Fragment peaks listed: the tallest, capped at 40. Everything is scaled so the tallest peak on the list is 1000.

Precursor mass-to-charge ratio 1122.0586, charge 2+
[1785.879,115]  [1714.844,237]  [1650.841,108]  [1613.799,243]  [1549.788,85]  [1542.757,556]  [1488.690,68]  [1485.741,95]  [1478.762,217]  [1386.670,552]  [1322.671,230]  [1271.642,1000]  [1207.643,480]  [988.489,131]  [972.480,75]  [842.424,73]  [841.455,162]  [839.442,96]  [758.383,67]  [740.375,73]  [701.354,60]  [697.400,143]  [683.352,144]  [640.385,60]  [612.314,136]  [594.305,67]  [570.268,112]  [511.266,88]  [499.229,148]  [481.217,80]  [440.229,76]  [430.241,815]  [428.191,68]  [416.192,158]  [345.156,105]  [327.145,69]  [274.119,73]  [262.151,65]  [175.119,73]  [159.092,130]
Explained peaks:
159.092,immonium W
175.119,y1
262.151,y2
274.119,int. SW
327.145,int. ASW-H2O
345.156,int. ASW
416.192,int. ASWA
430.241,y4
440.229,b4-H2O
511.266,b5-H2O
612.314,b6-H2O
640.385,y6
683.352,b7-H2O
697.400,y7
740.375,b8-H2O
758.383,b8
839.442,b9-H2O
841.455,y9
972.480,b10
988.489,y10
1207.643,y13-CH4SO
1271.642,y13
1322.671,y14-CH4SO
1386.670,y14
1478.762,y16-CH4SO
1485.741,y15
1542.757,y16
1613.799,y17
1650.841,y18-CH4SO
1714.844,y18
1785.879,y19
Hits:
1. IASWATAGVDPSVM(ox)GSGPIPASR, very strong, 99%
Modifications: oxidation on M14
Elemental formula: C97H155N27O32S
Matched intensity: 90%
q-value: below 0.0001
Precursor neutral mass: 2242.103 Da

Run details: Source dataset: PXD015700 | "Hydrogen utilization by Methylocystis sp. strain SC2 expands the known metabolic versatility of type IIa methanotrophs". In terms of species, the sample is from Methylocystis hydrogenophila. Recorded for this sample: strain: SC2; material: cells. Proteolysis: trypsin. Mass spectrometer used: Q Exactive.